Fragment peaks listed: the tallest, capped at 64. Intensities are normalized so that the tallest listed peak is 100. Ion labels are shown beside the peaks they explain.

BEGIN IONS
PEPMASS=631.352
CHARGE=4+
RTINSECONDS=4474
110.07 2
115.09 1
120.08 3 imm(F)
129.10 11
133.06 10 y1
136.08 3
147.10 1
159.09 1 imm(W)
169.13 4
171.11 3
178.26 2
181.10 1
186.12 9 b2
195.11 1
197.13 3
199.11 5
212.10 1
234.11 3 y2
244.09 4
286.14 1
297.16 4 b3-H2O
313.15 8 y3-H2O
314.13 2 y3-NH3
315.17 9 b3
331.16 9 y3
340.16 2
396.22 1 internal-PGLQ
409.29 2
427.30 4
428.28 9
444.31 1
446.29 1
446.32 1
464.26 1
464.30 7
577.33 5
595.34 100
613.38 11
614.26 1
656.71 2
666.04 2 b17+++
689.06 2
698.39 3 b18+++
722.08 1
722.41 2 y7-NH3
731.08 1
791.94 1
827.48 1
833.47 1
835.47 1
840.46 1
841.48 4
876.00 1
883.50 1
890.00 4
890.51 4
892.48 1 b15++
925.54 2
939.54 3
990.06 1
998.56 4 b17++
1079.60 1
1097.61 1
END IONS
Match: GKEPGLQIWRVEKFDLVPVPTN
Confidence: 90%
Modifications: none | Formula: C117H184N30O32 | Theoretical neutral mass: 2521.3693 Da | Explained intensity: 24% | Bonds covered: 8 of 21 | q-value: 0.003 | Precursor neutral mass: 2521.379 Da

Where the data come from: The sample analysed here came from Homo sapiens. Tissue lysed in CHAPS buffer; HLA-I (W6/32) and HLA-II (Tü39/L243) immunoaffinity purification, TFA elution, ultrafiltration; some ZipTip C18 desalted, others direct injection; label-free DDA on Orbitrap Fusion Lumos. The sample: material: brain tumor tissue; clinical group: medulloblastoma; extract: HLA class II immunoprecipitation (Tü39 and L243). No protease digestion was performed before the peptides were measured. MS2 spectra: HCD, acquired on Orbitrap Fusion Lumos.